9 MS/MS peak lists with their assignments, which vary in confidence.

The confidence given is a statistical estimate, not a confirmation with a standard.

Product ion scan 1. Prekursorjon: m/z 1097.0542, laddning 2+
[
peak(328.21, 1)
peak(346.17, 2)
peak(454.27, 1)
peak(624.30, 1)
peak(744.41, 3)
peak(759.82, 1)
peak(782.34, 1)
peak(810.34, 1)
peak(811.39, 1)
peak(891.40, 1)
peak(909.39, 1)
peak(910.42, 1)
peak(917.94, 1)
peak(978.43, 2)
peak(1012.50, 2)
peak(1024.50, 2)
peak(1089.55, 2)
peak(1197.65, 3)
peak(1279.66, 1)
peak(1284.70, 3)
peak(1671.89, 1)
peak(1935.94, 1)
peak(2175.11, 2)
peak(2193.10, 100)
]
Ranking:
- ATTAC[Carbamidomethyl]SFAVSPN[Deamidated]LKPMQQIK | possible, 55%
Labelled peaks:
y6 744.41
y10 1197.65
y11 1284.70
b8 810.34
y15-NH3 1671.89
b9-H2O 891.40
b10-H2O 978.43
a8 782.34
prec 2193.10

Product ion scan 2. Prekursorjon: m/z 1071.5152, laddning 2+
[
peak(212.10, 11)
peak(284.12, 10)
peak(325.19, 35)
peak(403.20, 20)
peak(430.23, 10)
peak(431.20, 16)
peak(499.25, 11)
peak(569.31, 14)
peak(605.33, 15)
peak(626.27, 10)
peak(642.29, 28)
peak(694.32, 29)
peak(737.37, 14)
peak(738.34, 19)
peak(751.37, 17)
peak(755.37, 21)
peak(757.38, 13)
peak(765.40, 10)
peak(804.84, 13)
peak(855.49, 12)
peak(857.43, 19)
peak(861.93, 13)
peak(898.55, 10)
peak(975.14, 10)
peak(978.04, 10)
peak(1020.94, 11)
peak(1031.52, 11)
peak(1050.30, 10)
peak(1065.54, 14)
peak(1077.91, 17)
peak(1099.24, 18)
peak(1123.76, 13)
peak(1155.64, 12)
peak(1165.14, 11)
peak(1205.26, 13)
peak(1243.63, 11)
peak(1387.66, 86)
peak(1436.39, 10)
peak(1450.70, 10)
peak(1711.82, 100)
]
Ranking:
- GEIMPNIPQM[Oxidation]SAFW[Oxidation]YAVR | unlikely, 30%
Labelled peaks:
y6 857.43
y11 1387.66
y11^2 694.32
y14 1711.82
b4 431.20
b6 642.29
b7 755.37
b7-H2O 737.37
b7-NH3 738.34
a4 403.20
internal-PN 212.10

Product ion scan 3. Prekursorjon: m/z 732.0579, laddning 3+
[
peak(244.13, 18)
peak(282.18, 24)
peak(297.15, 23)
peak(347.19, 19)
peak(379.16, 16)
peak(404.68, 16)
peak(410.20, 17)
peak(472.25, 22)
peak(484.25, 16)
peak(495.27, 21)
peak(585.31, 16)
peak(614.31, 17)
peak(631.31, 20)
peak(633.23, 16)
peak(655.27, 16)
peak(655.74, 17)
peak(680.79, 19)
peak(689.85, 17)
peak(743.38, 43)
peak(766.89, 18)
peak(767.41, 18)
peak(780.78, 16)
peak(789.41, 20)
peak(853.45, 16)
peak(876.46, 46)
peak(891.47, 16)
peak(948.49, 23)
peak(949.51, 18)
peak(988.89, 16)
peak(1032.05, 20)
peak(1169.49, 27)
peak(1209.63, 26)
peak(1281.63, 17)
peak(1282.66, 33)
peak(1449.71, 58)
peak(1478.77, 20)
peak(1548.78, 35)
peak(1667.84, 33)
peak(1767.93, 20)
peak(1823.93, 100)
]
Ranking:
- ISVAGVTSGNVGYLAHAIHQVT | probable, 90%
Formula: C97H156N28O30; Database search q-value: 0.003; Specificity: one end was not made by the enzyme
Labelled peaks:
y3 347.19
y4 484.25
y8 876.46
y9^2 495.27
y11 1209.63
y16 1667.84
y18 1823.93
y15-H2O 1548.78
b3-H2O 282.18

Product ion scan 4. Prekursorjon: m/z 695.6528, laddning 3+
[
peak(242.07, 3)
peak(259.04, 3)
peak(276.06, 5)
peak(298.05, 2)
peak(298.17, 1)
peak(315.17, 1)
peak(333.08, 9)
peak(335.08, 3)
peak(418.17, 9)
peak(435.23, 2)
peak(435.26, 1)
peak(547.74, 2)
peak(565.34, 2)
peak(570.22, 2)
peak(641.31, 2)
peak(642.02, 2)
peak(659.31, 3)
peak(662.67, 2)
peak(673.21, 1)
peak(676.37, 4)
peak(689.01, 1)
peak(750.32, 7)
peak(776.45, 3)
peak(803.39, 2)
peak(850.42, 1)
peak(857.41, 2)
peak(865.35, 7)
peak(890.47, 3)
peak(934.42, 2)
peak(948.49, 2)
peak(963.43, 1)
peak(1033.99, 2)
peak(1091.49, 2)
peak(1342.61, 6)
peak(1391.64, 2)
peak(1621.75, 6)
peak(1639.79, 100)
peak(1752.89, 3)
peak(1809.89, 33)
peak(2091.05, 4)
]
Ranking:
- DC[Carbamidomethyl]GIPLSHLQVDGGMTNN[Deamidated]R | possible, 50%
- DC[Carbamidomethyl]GIPLSHLQVDGGMTN[Deamidated]NR | unlikely, 35%
The fragments leave the site open.
Labelled peaks (first sequence):
y7 750.32
y8 865.35
y12 1342.61
y15 1639.79
y16 1752.89
y17 1809.89
b2 276.06
b3 333.08
y15-H2O 1621.75
b12-H2O^2 659.31
internal-PLSH 435.23
internal-PLSHLQ 676.37

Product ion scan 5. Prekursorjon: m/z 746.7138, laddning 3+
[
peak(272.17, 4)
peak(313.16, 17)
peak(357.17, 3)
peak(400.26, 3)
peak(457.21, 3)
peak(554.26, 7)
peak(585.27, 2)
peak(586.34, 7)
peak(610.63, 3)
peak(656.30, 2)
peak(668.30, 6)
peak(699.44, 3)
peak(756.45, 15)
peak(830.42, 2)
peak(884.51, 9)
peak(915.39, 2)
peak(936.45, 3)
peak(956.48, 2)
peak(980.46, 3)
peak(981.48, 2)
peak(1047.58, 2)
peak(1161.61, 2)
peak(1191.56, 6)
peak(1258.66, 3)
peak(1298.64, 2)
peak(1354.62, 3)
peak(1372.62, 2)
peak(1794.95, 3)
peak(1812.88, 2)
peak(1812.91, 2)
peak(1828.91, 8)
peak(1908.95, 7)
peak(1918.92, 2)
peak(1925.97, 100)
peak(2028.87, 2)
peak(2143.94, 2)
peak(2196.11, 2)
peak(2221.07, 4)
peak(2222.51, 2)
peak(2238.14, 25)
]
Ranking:
- WKPPM[Oxidation]ID[Dehydrated]NPNYQGIWKPR | possible, 50%
- WKPP[Oxidation]MID[Dehydrated]NPNYQGIWKPR | unlikely, 10%
- WKP[Oxidation]PMID[Dehydrated]NPNYQGIWKPR | unlikely, 10%
- W[Oxidation]KPPMID[Dehydrated]NPNYQGIWKPR | unlikely, 10%
The fragments leave the site open.
Labelled peaks (first sequence):
y2 272.17
y3 400.26
y4 586.34
y5 699.44
y6 756.45
y7 884.51
y8 1047.58
y9 1161.61
y10 1258.66
b8 980.46
b10 1191.56
b11 1354.62
prec 2238.14

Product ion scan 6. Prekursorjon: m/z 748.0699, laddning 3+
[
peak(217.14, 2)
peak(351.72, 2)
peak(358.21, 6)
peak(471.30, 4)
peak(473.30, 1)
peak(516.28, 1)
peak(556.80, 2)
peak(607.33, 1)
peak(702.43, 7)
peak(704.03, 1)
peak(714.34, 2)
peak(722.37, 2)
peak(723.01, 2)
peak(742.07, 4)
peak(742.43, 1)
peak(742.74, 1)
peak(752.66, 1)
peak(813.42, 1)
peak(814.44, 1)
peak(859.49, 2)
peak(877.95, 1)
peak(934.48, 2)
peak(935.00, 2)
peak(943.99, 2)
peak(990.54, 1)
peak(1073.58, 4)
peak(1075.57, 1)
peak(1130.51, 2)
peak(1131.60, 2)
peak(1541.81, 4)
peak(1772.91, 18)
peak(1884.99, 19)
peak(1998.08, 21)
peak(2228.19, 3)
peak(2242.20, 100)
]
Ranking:
- PFLIFIQDHTNDVPLFLGR | possible, 60%
Labelled peaks:
y6 702.43
y6^2 351.72
y10 1131.60
y16 1884.99
y17 1998.08
b3 358.21
b4 471.30
y15-NH3^2 877.95
y16-NH3^2 934.48
y17-H2O^2 990.54
a2 217.14
prec-H2O^3 742.07
prec 2242.20

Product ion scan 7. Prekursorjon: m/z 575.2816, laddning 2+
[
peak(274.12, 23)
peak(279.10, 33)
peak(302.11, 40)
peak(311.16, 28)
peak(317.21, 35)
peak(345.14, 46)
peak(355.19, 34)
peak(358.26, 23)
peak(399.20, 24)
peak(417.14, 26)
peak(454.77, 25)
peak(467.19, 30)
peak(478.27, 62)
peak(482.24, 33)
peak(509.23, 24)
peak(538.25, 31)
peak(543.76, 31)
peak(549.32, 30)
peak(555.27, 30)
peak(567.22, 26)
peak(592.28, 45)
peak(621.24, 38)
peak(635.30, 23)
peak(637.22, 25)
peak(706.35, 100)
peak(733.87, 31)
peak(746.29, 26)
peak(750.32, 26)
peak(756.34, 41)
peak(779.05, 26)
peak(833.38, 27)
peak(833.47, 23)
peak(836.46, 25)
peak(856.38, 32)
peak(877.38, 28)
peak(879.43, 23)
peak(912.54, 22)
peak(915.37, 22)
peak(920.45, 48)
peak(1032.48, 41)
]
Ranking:
- TGADVPMPYAK | likely, 75%
Labelled peaks:
y4 478.27
y6 706.35
y8 920.45
b4 345.14
y5-NH3 592.28

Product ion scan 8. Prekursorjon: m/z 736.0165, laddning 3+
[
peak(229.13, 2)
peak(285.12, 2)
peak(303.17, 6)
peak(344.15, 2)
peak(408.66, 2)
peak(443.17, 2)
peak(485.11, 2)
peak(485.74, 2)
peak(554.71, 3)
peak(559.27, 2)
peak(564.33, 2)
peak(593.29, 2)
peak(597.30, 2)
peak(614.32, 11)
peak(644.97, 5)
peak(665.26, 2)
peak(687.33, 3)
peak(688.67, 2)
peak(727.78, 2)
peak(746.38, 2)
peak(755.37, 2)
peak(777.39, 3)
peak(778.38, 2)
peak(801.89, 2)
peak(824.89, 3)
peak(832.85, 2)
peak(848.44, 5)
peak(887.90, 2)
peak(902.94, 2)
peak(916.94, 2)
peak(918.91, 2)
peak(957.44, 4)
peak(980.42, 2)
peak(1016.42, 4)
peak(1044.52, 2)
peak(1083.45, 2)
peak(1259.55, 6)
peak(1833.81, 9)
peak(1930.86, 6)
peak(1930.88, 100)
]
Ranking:
- FKPGESSFVEEVAYPVDQR plus a sodium ion in place of a proton (+21.982 Da), site not determined | possible, 40%
Labelled peaks:
y2 303.17
y5 614.32
y6 777.39
y7 848.44
y16 1833.81
y17 1930.88
b11 1259.55
y5-NH3 597.30
y17-NH3^2 957.44

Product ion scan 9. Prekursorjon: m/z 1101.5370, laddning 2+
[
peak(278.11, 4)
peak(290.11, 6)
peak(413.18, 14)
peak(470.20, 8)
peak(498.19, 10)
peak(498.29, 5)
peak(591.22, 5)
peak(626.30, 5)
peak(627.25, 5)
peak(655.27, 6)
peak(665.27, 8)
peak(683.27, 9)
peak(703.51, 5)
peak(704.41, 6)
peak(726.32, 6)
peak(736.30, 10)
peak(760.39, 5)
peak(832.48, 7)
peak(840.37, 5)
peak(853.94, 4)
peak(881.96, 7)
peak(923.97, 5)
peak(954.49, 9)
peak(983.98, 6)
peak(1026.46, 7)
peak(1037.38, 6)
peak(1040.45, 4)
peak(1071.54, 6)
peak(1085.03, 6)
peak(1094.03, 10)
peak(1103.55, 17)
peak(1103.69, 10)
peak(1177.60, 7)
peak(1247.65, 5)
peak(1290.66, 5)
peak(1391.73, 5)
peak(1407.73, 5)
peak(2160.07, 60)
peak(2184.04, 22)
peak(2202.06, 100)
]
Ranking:
- GYGYGQGAGTLSTDKGESLGIK[Carbamyl] | unlikely, 15%
- GYGYGQGAGTLSTDK[Carbamyl]GESLGIK | unlikely, 15%
The fragments leave the site open.
Labelled peaks (first sequence):
y11 1177.60
y12 1290.66
y13 1391.73
y15^2 760.39
b3 278.11
b5 498.19
b7 683.27
b8-H2O 736.30
a7 655.27

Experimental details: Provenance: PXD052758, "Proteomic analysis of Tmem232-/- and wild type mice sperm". organism=Mus musculus. Digestion enzyme: trypsin. Tandem mass spectra were obtained on timsTOF Pro. Fragment m/z values are singly charged equivalents where a charge could be assigned, and as recorded otherwise.